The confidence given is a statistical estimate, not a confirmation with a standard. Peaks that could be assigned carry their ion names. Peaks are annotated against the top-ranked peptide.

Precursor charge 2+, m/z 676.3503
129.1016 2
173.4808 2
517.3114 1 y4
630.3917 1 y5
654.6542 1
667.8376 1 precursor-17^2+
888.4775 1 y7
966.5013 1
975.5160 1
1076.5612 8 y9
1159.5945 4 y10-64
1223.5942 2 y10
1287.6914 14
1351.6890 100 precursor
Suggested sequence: KM(ox)STEEIIQRT (very likely)
PTMs: oxidation on M2; Molecular formula: C55H98N16O21S; Calculated monoisotopic mass: 1350.6813 Da; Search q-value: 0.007; From protein: 26S proteasome regulatory subunit 6A (PSMC3, P17980); Protein positions: 35-45; Precursor neutral mass: 1350.686 Da; Order taken from the database: S3-T4, I8-T11

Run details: In terms of species, the sample is from Homo sapiens. The sample: run type: fraction series; strain: SK-N-MC expressing HLA-A*02:01; material: cells; health: Ewing sarcoma; treatment: untreated; extract: HLA class I peptides (bb7.2 immunoprecipitation); fraction: 5. No protease was used to prepare these peptides. Which instrument? Orbitrap Fusion.